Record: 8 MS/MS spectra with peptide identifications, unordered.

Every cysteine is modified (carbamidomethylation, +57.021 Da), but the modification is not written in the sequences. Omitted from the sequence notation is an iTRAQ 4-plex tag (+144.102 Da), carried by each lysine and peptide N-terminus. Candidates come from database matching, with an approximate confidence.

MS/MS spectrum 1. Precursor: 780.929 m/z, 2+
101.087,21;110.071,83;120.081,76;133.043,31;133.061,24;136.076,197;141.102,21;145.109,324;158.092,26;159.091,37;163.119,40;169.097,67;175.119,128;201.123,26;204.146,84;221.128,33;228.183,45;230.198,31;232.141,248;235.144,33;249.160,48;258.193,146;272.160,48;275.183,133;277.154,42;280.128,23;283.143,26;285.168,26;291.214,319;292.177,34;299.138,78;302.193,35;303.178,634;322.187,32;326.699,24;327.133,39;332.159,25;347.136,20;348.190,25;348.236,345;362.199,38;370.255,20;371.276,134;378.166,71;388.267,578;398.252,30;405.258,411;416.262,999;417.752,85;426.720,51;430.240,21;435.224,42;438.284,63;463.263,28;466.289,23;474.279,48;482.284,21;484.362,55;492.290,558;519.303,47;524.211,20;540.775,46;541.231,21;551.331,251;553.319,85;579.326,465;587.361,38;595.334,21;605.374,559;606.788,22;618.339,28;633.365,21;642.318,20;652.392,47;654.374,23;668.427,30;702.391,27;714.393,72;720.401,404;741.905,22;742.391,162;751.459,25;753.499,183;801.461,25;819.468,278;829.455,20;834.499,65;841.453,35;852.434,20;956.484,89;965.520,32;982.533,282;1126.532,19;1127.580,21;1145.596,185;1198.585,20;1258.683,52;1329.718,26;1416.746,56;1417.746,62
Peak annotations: 291.214 = y1 +K, 348.236 = y2 +G, 405.258 = y3 +G, 492.290 = y4 +S, 605.374 = y5 +L, 720.401 = y6 +D, 819.468 = y7 +V, 982.533 = y8 +Y, 1145.596 = y9 +Y, 1258.683 = y10 +L, 1329.718 = y11 +A, 232.141 = b1 +S, 303.178 = b2 +A, 416.262 = b3 +L, 579.326 = b4 +Y, 742.391 = b5 +Y, 841.453 = b6 +V, 956.484 = b7 +D, 474.279 = y4-H2O, 587.361 = y5-H2O, 702.391 = y6-H2O, 801.461 = y7-H2O, 1127.580 = y9-H2O, 285.168 = b2-H2O, 398.252 = b3-H2O, 204.146 = a1, 275.183 = a2, 388.267 = a3, 551.331 = a4, 714.393 = a5, 201.123 = internal LS, 249.160 = internal LY-CO, 277.154 = internal LY, 299.138 = internal YY-CO, 327.133 = internal YY, 348.190 = internal ALY, 378.166 = internal YVD, 541.231 = internal YYVD, 136.076 = Y immonium, 145.109 = tag ion
Putative peptide: SALYYVDLSGGK - 0.99
Modified residues: only the fixed ones | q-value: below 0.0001 | Species: Mus musculus

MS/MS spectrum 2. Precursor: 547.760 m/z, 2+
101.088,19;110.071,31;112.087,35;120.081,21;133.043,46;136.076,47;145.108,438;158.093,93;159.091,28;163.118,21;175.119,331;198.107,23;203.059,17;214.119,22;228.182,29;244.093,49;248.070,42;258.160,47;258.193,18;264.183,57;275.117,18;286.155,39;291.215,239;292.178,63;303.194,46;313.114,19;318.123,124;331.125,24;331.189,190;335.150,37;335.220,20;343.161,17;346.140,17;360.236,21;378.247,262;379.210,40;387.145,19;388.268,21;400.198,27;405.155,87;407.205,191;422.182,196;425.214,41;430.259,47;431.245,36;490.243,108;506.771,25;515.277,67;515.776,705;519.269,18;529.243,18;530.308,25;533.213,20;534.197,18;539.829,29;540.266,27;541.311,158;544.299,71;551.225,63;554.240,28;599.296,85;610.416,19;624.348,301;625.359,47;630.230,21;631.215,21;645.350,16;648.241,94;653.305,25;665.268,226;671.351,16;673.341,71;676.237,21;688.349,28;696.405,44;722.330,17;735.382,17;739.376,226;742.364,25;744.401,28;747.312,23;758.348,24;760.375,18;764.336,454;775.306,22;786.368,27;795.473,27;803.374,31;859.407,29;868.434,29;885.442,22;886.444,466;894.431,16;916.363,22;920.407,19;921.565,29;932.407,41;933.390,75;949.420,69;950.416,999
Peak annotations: 175.119 = y1 +R, 335.150 = y2 +C, 422.182 = y3 +S, 551.225 = y4 +E, 665.268 = y5 +N, 764.336 = y6 +V, 331.189 = b1 +W, 430.259 = b2 +V, 544.299 = b3 +N, 673.341 = b4 +E, 760.375 = b5 +S, 920.407 = b6 +C, 158.093 = y1-NH3, 318.123 = y2-NH3, 405.155 = y3-NH3, 533.213 = y4-H2O, 534.197 = y4-NH3, 648.241 = y5-NH3, 747.312 = y6-NH3, 742.364 = b5-H2O, 303.194 = a1, 645.350 = a4, 313.114 = internal NES-H2O, 331.125 = internal NES, 343.161 = internal VNE, 112.087 = R-NH3 immonium, 133.043 = C(cam) immonium, 159.091 = W immonium, 145.108 = tag ion
Putative peptide: WVNESCR - 0.99
Modified residues: only the fixed ones | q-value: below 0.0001 | Species: Mus musculus

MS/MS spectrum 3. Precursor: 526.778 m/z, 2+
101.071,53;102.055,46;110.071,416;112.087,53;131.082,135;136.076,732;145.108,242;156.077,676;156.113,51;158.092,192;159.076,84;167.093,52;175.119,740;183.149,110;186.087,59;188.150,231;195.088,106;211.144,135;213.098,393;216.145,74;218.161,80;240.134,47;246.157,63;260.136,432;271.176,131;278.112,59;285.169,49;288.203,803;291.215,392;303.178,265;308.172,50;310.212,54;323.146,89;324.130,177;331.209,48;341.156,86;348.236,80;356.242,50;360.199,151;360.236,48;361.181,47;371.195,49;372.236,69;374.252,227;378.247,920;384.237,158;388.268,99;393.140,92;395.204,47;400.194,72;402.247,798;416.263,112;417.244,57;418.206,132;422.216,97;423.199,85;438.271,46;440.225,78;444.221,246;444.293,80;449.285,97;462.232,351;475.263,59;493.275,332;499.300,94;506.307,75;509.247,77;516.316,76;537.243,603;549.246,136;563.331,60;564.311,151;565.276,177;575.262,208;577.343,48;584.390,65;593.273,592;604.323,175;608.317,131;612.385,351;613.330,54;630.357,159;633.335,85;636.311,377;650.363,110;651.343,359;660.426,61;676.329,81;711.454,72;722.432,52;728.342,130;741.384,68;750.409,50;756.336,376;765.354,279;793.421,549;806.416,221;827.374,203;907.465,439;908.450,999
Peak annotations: 175.119 = y1 +R, 288.203 = y2 +I, 417.244 = y3 +E, 516.316 = y4 +V, 630.357 = y5 +N, 793.421 = y6 +Y, 260.136 = b1 +D, 423.199 = b2 +Y, 537.243 = b3 +N, 636.311 = b4 +V, 765.354 = b5 +E, 158.092 = y1-NH3, 271.176 = y2-NH3, 613.330 = y5-NH3, 395.204 = a2, 509.247 = a3, 608.317 = a4, 102.055 = E immonium, 112.087 = R-NH3 immonium, 136.076 = Y immonium, 145.108 = tag ion
Putative peptide: DYNVEIR - 0.99
Modified residues: only the fixed ones | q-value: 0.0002 | Species: Mus musculus

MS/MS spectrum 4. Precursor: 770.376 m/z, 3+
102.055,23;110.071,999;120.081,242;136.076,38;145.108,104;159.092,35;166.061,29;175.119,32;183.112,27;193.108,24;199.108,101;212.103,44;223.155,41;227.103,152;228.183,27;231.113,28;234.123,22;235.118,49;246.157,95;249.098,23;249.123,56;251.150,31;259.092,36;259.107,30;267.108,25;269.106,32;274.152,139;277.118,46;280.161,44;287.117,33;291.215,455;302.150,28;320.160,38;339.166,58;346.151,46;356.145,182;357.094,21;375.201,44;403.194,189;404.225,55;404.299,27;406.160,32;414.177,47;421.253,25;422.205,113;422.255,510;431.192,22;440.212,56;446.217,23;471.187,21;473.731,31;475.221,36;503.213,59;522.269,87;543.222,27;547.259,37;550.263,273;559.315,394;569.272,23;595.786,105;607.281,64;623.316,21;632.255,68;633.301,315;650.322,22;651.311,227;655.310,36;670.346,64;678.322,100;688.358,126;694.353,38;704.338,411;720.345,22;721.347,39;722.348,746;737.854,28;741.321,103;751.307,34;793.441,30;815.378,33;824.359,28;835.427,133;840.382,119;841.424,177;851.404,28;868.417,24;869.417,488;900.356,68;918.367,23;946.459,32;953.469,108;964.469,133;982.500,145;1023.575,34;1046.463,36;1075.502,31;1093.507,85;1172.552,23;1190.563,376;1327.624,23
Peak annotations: 291.215 = y1 +K, 422.255 = y2 +M, 559.315 = y3 +H, 280.161 = y3^2, 688.358 = y4 +E, 835.427 = y5 +F, 964.469 = y6 +E, 1093.507 = y7 +E, 547.259 = y7^2, 1190.563 = y8 +P, 595.786 = y8^2, 1327.624 = y9 +H, 274.152 = b1 +E, 403.194 = b2 +E, 550.263 = b3 +F, 651.311 = b4 +T, 722.348 = b5 +A, 869.417 = b6 +F, 982.500 = b7 +L, 737.854 = b11^2, 670.346 = y4-H2O, 946.459 = y6-H2O, 473.731 = y6-H2O^2, 1075.502 = y7-H2O, 1172.552 = y8-H2O, 655.310 = y9-H2O^2, 633.301 = b4-H2O, 704.338 = b5-H2O, 851.404 = b6-H2O, 246.157 = a1, 375.201 = a2, 522.269 = a3, 623.316 = a4, 694.353 = a5, 841.424 = a6, 199.108 = internal PE-CO, 223.155 = internal LH-CO, 227.103 = internal PE, 231.113 = internal FT-H2O, 235.118 = internal HP, 249.098 = internal EH-H2O, 249.123 = internal FT, 251.150 = internal LH, 259.092 = internal EE, 259.107 = internal EF-H2O, 267.108 = internal EH, 269.106 = internal HM, 277.118 = internal EF, 302.150 = internal FTA-H2O, 320.160 = internal FTA, 356.145 = internal PEE, 406.160 = internal EEF, 414.177 = internal FEH, 503.213 = internal PEEF, 543.222 = internal EFEH, 632.255 = internal PEEFE, 102.055 = E immonium, 110.071 = H immonium, 120.081 = F immonium, 145.108 = tag ion
Putative peptide: EEFTAFLHPEEFEHMK - 0.99
Modified residues: only the fixed ones | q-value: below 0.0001 | Species: Mus musculus

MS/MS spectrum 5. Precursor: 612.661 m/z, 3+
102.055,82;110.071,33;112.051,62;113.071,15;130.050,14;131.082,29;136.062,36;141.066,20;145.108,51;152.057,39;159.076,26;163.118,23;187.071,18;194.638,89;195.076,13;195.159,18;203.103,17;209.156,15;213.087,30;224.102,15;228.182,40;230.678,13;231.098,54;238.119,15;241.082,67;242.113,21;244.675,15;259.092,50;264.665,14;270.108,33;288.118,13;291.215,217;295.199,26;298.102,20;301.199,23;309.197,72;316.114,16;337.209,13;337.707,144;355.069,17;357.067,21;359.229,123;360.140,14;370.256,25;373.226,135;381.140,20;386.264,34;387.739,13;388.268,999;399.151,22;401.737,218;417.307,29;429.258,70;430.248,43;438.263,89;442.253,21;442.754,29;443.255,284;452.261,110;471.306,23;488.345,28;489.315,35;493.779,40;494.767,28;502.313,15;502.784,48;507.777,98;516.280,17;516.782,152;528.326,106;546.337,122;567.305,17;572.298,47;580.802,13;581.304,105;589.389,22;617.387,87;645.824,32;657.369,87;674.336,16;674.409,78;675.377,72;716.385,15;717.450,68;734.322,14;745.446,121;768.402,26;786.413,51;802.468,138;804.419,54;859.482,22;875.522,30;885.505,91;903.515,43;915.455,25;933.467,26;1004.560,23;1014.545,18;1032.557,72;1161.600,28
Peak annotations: 291.215 = y1 +K, 388.268 = y2 +P, 194.638 = y2^2, 489.315 = y3 +T, 546.337 = y4 +G, 675.377 = y5 +E, 804.419 = y6 +E, 933.467 = y7 +E, 417.307 = b1 +K, 209.156 = b1^2, 488.345 = b2 +A, 244.675 = b2^2, 617.387 = b3 +E, 309.197 = b3^2, 674.409 = b4 +G, 337.707 = b4^2, 745.446 = b5 +A, 373.226 = b5^2, 802.468 = b6 +G, 401.737 = b6^2, 903.515 = b7 +T, 452.261 = b7^2, 1032.557 = b8 +E, 516.782 = b8^2, 1161.600 = b9 +E, 581.304 = b9^2, 645.824 = b10^2 +E, 674.336 = b11^2 +G, 370.256 = y2-H2O, 471.306 = y3-H2O, 528.326 = y4-H2O, 264.665 = y4-H2O^2, 786.413 = y6-H2O, 915.455 = y7-H2O, 885.505 = b7-H2O, 443.255 = b7-H2O^2, 1014.545 = b8-H2O, 507.777 = b8-H2O^2, 572.298 = b9-H2O^2, 589.389 = a3, 717.450 = a5, 875.522 = a7, 1004.560 = a8, 131.082 = internal GT-CO, 141.066 = internal GT-H2O, 159.076 = internal GT, 187.071 = internal EG, 203.103 = internal TE-CO, 213.087 = internal TE-H2O, 231.098 = internal TE, 241.082 = internal EE-H2O, 259.092 = internal EE, 270.108 = internal GTE-H2O, 288.118 = internal GTE, 298.102 = internal EEG-H2O, 316.114 = internal EEG, 360.140 = internal TEE, 102.055 = E immonium, 145.108 = tag ion
Putative peptide: KAEGAGTEEEGTPK - 0.99
Modified residues: only the fixed ones | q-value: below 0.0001 | Species: Mus musculus

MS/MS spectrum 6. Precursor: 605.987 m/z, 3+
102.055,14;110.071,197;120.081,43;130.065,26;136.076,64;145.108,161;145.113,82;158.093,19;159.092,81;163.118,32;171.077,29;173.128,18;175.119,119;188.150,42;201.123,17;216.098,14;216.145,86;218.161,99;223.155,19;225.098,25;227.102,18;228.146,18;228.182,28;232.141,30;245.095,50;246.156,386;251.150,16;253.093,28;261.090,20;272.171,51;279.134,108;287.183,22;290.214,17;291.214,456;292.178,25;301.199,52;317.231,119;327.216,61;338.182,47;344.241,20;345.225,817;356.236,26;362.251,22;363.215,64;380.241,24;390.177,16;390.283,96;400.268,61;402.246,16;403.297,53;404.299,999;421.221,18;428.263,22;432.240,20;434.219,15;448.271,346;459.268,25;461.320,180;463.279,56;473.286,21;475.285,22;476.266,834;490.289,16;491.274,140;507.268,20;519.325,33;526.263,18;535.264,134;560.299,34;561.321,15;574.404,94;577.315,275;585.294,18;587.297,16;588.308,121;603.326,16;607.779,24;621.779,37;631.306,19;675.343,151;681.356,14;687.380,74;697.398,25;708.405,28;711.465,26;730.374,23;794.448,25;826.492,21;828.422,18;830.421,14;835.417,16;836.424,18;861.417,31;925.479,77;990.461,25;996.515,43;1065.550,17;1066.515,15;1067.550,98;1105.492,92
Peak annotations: 291.214 = y1 +K, 390.283 = y2 +V, 461.320 = y3 +A, 574.404 = y4 +L, 711.465 = y5 +H, 356.236 = y5^2, 826.492 = y6 +D, 232.141 = b1 +S, 345.225 = b2 +L, 675.343 = b5 +TND, 861.417 = b6 +W, 990.461 = b7 +E, 1105.492 = b8 +D, 621.779 = b9^2 +H, 327.216 = b2-H2O, 428.263 = b3-H2O, 317.231 = a2, 102.055 = E immonium, 110.071 = H immonium, 159.092 = W immonium, 145.108 = tag ion
Putative peptide: SLTNDWEDHLAVK - 0.99
Modified residues: only the fixed ones | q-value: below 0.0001 | Species: Mus musculus

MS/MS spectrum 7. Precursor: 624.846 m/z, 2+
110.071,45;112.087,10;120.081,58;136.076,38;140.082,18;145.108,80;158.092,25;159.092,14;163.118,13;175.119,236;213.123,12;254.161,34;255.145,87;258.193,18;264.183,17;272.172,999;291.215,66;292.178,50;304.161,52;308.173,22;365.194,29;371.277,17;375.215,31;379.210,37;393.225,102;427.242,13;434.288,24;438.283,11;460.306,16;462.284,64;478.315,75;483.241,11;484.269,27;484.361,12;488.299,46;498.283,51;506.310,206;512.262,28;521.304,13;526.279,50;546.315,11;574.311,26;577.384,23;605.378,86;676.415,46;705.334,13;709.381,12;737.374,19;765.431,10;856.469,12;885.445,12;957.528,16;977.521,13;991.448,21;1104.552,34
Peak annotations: 175.119 = y1 +R, 272.172 = y2 +P, 856.469 = y7, 292.178 = b1 +F, 393.225 = b2 +T, 506.310 = b3 +L, 605.378 = b4 +V, 676.415 = b5 +A, 977.521 = b7 +WD, 158.092 = y1-NH3, 254.161 = y2-H2O, 255.145 = y2-NH3, 375.215 = b2-H2O, 488.299 = b3-H2O, 264.183 = a1, 478.315 = a3, 577.384 = a4, 112.087 = R-NH3 immonium, 120.081 = F immonium, 159.092 = W immonium, 145.108 = tag ion
Putative peptide: FTLVAWDPR - 0.99
Modified residues: only the fixed ones | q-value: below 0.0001 | Species: Mus musculus

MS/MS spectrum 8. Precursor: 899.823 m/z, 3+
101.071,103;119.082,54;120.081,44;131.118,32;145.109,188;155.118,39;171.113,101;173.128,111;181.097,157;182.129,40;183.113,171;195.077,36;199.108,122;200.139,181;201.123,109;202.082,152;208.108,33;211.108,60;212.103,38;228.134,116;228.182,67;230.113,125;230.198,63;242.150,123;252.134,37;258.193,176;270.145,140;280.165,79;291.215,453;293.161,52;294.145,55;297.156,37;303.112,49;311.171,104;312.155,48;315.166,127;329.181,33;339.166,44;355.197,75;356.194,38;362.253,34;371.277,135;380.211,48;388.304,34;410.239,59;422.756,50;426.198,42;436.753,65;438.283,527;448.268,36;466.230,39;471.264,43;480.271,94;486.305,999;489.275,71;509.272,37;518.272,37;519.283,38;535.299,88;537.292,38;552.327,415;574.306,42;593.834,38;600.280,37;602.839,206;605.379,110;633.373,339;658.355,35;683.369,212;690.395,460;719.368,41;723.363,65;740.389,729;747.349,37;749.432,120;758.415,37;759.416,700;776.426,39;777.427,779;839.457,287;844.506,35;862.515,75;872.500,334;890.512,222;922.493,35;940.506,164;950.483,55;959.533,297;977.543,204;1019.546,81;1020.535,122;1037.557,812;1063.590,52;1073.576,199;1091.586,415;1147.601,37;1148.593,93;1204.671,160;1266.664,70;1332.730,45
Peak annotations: 291.215 = y1 +K, 438.283 = y2 +F, 552.327 = y3 +N, 683.369 = y4 +M, 740.389 = y5 +G, 839.457 = y6 +V, 940.506 = y7 +T, 1037.557 = y8 +P, 519.283 = y8^2, 1266.664 = y10 +TQ, 258.193 = b1 +L, 371.277 = b2 +L, 486.305 = b3 +D, 633.373 = b4 +F, 690.395 = b5 +G, 777.427 = b6 +S, 890.512 = b7 +L, 977.543 = b8 +S, 1091.586 = b9 +N, 1204.671 = b10 +L, 1332.730 = b11 +Q, 535.299 = y3-NH3, 723.363 = y5-NH3, 922.493 = y7-H2O, 1019.546 = y8-H2O, 1020.535 = y8-NH3, 1147.601 = y9-H2O, 1148.593 = y9-NH3, 574.306 = y9-H2O^2, 759.416 = b6-H2O, 872.500 = b7-H2O, 959.533 = b8-H2O, 1073.576 = b9-H2O, 230.198 = a1, 605.379 = a4, 749.432 = a6, 862.515 = a7, 1063.590 = a9, 171.113 = internal PT-CO, 173.128 = internal SL-CO, 181.097 = internal PT-H2O, 183.113 = internal SL-H2O, 199.108 = internal PT, 200.139 = internal NL-CO, 201.123 = internal SL, 202.082 = internal SN, 212.103 = internal TQ-H2O, 228.134 = internal NL, 230.113 = internal TQ, 242.150 = internal LQ, 297.156 = internal LSN-H2O, 303.112 = internal GMN, 311.171 = internal QVT-H2O, 315.166 = internal LSN, 329.181 = internal QVT, 355.197 = internal PTVG, 356.194 = internal NLQ, 600.280 = internal PTVGMN, 101.071 = Q immonium, 120.081 = F immonium, 145.109 = tag ion
Putative peptide: LLDFGSLSNLQVTQPTVGMNFK - 0.99
Modified residues: only the fixed ones | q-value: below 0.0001 | Species: Mus musculus

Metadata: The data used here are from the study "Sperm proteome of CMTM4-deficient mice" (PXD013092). The sample is from Mus musculus. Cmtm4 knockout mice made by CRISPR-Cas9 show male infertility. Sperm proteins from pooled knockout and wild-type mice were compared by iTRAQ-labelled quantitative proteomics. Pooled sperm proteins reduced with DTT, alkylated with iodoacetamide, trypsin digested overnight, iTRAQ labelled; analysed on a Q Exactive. Experimental condition: material: sperm; itraq mix: Cmtm4 knockout and wild type. Enzyme used for proteolysis: trypsin. Data were collected on Q Exactive.